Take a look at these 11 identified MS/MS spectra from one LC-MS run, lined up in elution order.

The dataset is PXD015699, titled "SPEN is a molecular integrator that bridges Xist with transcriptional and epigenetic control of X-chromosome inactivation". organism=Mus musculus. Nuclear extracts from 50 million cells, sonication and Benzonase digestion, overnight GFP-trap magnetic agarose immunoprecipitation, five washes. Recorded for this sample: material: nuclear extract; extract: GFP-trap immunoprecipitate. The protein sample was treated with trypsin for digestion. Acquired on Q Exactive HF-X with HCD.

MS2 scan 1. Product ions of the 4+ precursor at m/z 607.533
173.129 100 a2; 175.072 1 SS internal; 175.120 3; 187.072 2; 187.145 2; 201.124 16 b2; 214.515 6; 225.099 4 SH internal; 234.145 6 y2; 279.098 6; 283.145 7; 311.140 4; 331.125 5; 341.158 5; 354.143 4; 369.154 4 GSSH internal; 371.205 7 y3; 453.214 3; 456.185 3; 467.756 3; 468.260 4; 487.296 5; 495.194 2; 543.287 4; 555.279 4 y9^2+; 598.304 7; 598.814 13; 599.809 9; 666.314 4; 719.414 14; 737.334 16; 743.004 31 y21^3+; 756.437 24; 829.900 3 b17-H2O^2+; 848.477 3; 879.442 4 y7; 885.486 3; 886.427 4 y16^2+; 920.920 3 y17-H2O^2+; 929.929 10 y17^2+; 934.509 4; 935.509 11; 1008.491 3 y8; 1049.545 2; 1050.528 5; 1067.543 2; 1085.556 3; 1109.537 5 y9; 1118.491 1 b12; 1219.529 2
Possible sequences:
  SLGSSHSNSSSSSLTEKDQHHSK (highly likely, 90%)

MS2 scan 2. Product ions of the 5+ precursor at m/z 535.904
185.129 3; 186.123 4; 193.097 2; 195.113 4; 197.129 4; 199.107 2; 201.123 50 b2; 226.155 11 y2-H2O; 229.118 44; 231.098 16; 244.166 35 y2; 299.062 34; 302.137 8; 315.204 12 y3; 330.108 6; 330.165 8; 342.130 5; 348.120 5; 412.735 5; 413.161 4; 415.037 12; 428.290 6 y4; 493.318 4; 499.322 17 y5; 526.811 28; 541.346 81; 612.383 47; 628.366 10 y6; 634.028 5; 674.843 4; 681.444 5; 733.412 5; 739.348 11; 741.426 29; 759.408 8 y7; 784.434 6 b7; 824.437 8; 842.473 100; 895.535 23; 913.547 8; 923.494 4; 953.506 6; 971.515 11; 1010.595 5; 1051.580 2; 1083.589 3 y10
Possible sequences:
  VTNVNKQPKPTASVKPVQMEALAPK (highly likely, 90%)
Apparently also in the isolation window: VETEAPGLVR [z=2] - b2 229.118, b3 330.165, y5 541.346, y6 612.383, y7 741.426, y8 842.473, y9 971.515

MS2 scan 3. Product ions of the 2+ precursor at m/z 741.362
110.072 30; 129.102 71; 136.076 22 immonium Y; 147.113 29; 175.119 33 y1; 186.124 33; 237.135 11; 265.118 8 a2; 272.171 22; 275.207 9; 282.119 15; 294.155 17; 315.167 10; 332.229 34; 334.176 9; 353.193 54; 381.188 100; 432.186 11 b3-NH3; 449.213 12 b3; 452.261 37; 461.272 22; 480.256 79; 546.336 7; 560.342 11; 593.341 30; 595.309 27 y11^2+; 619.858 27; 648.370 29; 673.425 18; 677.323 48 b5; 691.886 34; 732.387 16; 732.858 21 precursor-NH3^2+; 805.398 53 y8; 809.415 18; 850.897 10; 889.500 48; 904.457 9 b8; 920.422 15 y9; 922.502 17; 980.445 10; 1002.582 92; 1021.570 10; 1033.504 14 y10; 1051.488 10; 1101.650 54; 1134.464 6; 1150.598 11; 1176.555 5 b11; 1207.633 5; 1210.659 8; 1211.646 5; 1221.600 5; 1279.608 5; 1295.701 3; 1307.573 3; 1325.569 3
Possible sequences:
  YERIDGGITGNMR (almost certain, 99%)

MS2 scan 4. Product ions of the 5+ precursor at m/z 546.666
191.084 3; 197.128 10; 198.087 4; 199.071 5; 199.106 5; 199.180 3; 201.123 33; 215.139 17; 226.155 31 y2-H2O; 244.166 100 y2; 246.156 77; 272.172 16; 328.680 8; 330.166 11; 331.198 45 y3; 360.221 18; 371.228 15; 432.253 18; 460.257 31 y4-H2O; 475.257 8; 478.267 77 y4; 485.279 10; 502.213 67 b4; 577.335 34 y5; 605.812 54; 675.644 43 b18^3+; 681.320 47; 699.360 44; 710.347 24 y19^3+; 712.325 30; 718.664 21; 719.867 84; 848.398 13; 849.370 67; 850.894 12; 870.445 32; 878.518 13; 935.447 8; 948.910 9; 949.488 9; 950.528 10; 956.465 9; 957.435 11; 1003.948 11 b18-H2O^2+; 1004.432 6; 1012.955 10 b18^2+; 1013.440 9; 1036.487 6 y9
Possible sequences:
  KEEDVGVERGNLETHEDSQVFSPK (highly likely, 90%)

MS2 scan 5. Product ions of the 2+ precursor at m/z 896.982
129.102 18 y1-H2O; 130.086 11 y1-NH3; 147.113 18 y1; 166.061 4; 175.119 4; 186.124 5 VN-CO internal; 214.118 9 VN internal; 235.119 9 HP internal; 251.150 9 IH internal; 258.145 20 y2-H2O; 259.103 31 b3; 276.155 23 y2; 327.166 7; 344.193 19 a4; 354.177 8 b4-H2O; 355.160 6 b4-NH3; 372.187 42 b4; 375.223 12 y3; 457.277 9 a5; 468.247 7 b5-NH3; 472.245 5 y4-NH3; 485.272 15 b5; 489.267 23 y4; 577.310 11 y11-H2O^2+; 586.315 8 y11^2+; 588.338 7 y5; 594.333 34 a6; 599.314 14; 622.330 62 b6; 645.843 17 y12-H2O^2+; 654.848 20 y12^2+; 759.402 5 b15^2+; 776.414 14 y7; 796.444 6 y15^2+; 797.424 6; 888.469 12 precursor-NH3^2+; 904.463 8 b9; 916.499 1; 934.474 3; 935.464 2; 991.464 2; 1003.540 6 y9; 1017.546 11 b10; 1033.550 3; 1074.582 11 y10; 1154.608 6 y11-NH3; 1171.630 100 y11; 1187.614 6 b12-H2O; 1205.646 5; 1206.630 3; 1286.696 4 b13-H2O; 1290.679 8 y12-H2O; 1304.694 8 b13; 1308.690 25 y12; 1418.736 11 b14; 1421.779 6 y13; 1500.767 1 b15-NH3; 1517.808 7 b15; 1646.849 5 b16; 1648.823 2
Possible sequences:
  SNGLIHPANISTVNVEK (almost certain, 99%)

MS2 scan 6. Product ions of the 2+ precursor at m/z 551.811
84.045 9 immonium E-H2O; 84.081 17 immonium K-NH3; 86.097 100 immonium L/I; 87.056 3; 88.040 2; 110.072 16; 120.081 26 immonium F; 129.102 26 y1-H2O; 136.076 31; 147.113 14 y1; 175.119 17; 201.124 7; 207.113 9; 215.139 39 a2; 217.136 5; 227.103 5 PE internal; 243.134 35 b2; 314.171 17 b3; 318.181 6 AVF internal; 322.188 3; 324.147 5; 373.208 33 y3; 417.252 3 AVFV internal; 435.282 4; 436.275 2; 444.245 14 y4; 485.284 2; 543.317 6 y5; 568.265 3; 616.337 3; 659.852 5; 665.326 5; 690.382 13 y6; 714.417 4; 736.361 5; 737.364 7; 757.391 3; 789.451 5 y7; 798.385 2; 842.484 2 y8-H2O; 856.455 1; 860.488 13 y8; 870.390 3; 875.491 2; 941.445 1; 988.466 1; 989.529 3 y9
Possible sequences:
  LEAVFVAPEK (almost certain, 99%)

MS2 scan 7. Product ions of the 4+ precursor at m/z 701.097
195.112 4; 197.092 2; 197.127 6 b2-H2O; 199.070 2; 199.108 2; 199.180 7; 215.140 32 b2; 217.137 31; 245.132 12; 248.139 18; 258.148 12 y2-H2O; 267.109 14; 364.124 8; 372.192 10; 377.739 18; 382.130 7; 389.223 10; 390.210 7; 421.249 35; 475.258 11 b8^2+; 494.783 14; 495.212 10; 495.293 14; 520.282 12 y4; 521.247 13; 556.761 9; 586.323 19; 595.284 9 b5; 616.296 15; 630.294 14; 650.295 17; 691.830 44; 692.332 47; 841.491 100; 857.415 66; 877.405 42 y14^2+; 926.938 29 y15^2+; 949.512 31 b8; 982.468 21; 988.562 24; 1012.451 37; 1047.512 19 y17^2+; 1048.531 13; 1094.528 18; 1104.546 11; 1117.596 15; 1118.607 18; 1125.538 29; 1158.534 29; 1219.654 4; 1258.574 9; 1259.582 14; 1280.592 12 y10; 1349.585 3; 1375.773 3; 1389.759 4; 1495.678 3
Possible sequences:
  TIQDHLLQVEESKDQMEKEMLEK (highly likely, 90%)
Apparently also in the isolation window: HEDLKDMLEFPAQELRK [z=3] - b2 267.109, y7 841.491, b8 982.468, y8 988.562, y9 1117.596, b10 1258.574

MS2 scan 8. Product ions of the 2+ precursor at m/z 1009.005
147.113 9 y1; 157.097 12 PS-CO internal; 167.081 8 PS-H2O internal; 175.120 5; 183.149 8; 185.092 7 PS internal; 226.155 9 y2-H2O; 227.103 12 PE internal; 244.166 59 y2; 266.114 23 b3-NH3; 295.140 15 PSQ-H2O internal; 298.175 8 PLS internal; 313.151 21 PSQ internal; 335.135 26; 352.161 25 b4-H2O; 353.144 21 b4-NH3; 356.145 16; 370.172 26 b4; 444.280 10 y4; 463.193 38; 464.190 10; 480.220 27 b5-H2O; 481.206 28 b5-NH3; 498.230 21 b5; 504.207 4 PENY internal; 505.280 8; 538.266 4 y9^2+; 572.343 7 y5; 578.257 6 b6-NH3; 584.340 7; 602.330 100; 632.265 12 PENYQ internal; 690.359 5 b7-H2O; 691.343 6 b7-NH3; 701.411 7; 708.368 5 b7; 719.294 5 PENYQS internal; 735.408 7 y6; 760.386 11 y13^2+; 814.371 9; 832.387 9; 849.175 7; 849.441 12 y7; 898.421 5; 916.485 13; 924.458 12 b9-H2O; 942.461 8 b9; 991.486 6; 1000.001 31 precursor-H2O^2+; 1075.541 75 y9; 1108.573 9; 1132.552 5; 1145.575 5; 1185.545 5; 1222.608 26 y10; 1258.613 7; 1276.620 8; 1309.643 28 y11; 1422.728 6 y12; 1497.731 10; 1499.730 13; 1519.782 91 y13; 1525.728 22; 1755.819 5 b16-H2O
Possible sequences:
  QGPSQPLSFPENYQSLPK (almost certain, 99%)

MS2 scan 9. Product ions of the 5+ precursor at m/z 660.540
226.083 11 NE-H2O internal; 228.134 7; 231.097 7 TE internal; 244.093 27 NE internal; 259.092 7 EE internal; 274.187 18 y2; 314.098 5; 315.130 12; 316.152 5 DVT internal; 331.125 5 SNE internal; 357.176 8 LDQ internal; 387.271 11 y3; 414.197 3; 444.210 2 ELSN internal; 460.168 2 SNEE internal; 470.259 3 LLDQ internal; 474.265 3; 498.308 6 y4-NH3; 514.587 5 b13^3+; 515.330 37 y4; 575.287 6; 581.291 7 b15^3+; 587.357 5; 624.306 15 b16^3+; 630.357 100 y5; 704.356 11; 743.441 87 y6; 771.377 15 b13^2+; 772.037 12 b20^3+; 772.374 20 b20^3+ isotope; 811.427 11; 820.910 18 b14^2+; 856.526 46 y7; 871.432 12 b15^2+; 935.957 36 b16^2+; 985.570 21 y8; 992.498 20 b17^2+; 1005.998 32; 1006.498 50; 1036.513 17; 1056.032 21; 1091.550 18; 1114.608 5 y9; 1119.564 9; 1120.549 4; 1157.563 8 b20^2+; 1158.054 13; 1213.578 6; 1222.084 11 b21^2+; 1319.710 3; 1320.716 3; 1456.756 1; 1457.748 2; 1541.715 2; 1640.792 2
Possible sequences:
  TDKPRLEDKDDLDVTELSNEELLDQLVR (highly likely, 90%)

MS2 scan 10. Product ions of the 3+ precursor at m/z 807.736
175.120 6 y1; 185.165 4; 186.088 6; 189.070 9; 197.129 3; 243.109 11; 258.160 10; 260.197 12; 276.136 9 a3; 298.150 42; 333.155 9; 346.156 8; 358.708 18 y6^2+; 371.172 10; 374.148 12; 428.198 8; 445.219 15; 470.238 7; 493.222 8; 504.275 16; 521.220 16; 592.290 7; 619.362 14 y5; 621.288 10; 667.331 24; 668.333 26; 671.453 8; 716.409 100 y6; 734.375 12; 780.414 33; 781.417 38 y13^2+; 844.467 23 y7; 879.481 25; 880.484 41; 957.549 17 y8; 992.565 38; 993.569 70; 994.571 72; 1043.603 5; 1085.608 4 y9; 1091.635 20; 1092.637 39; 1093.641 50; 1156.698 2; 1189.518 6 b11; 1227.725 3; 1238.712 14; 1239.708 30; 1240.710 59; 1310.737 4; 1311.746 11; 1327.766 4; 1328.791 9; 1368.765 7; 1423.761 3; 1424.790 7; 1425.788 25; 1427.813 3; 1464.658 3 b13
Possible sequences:
  LSCQPMLSVDDFQLQPPVTFR (highly likely, 90%)
Apparently also in the isolation window: GMGGAFVLVLYDEIK [z=2] - b2 189.070, y2 260.197, b5 374.148, b6 521.220, y5 667.331, y6 780.414, y7 879.481, y8 992.565, y9 1091.635, y10 1238.712

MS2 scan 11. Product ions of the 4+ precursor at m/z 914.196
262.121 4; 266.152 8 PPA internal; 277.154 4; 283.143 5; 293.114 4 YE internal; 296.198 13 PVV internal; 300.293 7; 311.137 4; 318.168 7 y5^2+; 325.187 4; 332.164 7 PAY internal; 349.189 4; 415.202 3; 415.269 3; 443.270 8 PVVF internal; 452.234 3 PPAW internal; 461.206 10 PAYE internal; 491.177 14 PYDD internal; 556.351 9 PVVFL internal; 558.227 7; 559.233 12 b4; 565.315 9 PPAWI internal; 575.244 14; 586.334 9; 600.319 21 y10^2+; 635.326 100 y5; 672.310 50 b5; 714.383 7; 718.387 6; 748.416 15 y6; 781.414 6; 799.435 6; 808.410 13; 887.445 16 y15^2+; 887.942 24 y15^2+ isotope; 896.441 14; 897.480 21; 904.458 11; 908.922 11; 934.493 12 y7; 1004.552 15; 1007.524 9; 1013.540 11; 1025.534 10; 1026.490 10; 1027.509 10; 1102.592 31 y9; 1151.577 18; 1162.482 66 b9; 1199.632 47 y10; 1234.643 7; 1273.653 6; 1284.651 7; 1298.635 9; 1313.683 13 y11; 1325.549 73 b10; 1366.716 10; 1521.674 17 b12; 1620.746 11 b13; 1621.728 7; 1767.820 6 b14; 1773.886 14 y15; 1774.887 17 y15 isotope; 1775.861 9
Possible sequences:
  [+42.0106]-MDNRIPYDDYPVVFLPAYENPPAWIPPHER (highly likely, 90%)